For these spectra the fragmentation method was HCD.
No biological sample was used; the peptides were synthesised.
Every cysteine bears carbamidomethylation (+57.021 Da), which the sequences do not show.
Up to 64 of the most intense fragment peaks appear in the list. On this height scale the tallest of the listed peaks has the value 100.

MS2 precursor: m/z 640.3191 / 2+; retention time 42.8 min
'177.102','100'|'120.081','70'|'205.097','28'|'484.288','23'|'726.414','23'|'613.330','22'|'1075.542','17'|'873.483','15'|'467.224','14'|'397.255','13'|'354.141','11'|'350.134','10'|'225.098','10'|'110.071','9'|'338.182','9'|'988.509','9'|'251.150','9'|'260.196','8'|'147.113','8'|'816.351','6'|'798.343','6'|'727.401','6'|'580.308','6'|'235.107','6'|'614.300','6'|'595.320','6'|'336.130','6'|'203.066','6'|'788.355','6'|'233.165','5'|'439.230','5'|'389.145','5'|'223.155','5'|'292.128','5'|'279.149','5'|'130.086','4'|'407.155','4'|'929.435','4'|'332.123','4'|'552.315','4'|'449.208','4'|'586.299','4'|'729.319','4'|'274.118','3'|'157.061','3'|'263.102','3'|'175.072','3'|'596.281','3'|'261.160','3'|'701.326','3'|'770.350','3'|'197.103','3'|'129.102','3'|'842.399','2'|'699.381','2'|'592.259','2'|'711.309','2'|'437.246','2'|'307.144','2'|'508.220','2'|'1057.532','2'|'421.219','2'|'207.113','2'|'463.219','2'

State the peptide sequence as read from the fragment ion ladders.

The neutral mass of the precursor (m/z 640.3191, 2+) is 1278.624 Da.

y series read C-terminus first; origin at water plus a proton (19.018):
y1 147.113: +128.095 = K
y2 260.196: +113.083 = L/I
y3 397.255: +137.059 = H
y4 484.288: +87.033 = S
y5 613.330: +129.042 = E
y6 726.414: +113.084 = L/I
y7 873.483: +147.069 = F
y8 988.509: +115.026 = D
y9 1075.542: +87.033 = S
Whole peptide (MH+) minus the last y ion: 204.09 = maybe F + G; order not shown

b series from the N-terminal end, starting value H+ (1.007):
b2 205.097: +204.090 = maybe F + G; order not shown
b3 292.128: +87.031 = S
b4 407.155: +115.027 = D

Together the steps give {204.090}SDFLESHLK, with each open stretch written as its mass. Read L as L or I.

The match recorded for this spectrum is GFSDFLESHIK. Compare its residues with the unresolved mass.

204.090 = GF (calculated 204.090)
Calculated mass 1278.624 Da; observed 1278.624 Da.

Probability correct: 0.99
Ion assignments: 110.071 = immonium H, 120.081 = immonium F, 129.102 = y1-H2O, 130.086 = y1-NH3, 147.113 = y1, 175.072 = internal-SD-CO, 177.102 = a2, 197.103 = internal-SH-CO, 203.066 = internal-SD, 205.097 = b2, 207.113 = internal-FS-CO, 223.155 = internal-HI-CO, 225.098 = internal-SH, 233.165 = internal-FL-CO, 235.107 = internal-FS, 251.150 = internal-HI, 260.196 = y2, 261.160 = internal-FL, 263.102 = internal-DF, 274.118 = b3-H2O, 292.128 = b3, 332.123 = internal-FSD-H2O, 336.130 = internal-ESH-H2O, 338.182 = internal-SHI, 350.134 = internal-FSD, 354.141 = internal-ESH, 389.145 = b4-H2O, 397.255 = y3, 407.155 = b4, 437.246 = y7²⁺, 463.219 = internal-SDFL, 467.224 = internal-LESH, 484.288 = y4, 595.320 = y5-H2O, 613.330 = y5, 726.414 = y6, 873.483 = y7, 988.509 = y8, 1057.532 = y9-H2O, 1075.542 = y9